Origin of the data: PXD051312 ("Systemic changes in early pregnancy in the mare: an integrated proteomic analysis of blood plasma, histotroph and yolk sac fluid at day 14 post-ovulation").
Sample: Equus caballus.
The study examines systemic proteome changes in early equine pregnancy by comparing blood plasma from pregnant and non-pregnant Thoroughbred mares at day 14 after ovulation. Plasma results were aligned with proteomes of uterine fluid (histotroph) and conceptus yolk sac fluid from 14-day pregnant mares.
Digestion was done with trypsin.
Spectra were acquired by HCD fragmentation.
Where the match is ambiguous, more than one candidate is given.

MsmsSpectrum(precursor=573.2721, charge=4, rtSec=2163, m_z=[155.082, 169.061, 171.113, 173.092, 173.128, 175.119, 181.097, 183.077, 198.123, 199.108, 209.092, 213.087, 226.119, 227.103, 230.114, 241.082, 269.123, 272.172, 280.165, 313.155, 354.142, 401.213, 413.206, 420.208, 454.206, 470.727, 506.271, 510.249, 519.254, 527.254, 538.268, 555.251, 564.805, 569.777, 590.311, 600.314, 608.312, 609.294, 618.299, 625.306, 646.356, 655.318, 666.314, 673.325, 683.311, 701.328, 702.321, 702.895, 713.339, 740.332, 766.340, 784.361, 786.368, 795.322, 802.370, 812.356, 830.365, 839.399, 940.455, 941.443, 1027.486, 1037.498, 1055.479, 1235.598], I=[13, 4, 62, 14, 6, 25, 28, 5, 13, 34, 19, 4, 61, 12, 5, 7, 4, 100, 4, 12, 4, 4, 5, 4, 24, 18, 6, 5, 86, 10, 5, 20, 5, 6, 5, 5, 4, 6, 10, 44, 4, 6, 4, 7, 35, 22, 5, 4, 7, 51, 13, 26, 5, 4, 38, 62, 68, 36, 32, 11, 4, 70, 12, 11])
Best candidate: EADRTQEPQPTPTVDSHEPR (very high, 99%)
Explained intensity: 87%
Backbone bonds with an ion: 13 of 19
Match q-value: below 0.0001
Organism: Equus caballus
Neutral mass: 2289.059 Da
Order not fixed by the main ion series: E1-Q6, P8-Q9
Annotation: y2 (272.172), y9++ (519.254), y9 (1037.498), b7 (830.365), int PT-CO (171.113), b7-H2O (812.356), int PQ (226.119), y6 (740.332), y5 (625.306), a7 (802.370), y7 (839.399), b6-H2O (683.311), int PT (199.108), y8 (940.455), int PT-H2O (181.097), y1 (175.119), b4-H2O (454.206), b6 (701.328), b5-H2O (555.251), int EP-H2O (209.092), y8++ (470.727), a2 (173.092), int PQ-CO (198.123), b9 (1055.479), int EP (227.103), y5++ (313.155), y11 (1235.598), y11++ (618.299), y12-H2O++ (673.325), y11-H2O++ (609.294), y10++ (569.777), y4 (538.268), y14-H2O++ (786.368), int PTVD (413.206), int TQ (230.114), b2-H2O (183.077), y9-H2O++ (510.249), y3 (401.213), a9 (1027.486), y7++ (420.208), int SHE (354.142)